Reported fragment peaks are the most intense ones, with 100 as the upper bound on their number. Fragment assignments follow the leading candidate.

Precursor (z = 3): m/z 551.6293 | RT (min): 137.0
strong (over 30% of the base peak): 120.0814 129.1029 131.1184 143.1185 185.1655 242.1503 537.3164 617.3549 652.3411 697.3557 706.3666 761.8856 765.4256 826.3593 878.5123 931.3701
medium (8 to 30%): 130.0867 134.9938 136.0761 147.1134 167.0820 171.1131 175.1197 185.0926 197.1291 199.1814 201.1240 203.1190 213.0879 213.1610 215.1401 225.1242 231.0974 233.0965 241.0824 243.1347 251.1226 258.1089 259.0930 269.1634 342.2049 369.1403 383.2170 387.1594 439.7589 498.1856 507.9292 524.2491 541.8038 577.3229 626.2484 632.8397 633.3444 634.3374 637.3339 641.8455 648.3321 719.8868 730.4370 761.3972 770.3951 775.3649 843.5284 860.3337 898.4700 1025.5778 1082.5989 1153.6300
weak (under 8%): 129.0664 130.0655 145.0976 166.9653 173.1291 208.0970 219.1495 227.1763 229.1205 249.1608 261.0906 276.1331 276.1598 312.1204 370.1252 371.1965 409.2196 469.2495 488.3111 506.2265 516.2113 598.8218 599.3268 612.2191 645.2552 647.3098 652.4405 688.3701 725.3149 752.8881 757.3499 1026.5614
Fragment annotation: y1 at 147.1134, y4 at 537.3164, y4++ at 269.1634, y5 at 652.3411, y6 at 765.4256, y6++ at 383.2170, y7 at 878.5123, y7++ at 439.7589, y8 at 1025.5778, y9 at 1082.5989, y9++ at 541.8038, y10 at 1153.6300, y10++ at 577.3229, y11++ at 641.8455, y12++ at 706.3666, y13++ at 770.3951, b2 at 242.1503, b3 at 371.1965, b7 at 775.3649, y1-H2O at 129.1029, y1-NH3 at 130.0867, y5-H2O at 634.3374, y11-H2O++ at 632.8397, y12-H2O++ at 697.3557, y13-H2O++ at 761.3972, y13-NH3++ at 761.8856, b2-NH3 at 225.1242, b7-H2O at 757.3499, int AG at 129.0664, int LI-CO at 199.1814, int ID-CO at 201.1240, int LI at 227.1763, int ID at 229.1205, int EE-CO at 231.0974, int EE-H2O at 241.0824, int QE at 258.1089, int EE at 259.0930, int AGF at 276.1331, int LID at 342.2049, Imm-F at 120.0814, y11-H2O++ isotope at 633.3444
Proposed sequence: IQEEAGFLIDSFRK
Certainty: 99%
Could also be: none close
Bonds covered: 11 of 13

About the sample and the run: Origin (species): Mus musculus. Conditions of this sample: material: primary hepatocytes; genotype: liver-specific Cluh knockout. enzyme=trypsin. Instrument used: Q Exactive. Fragmentation used: HCD.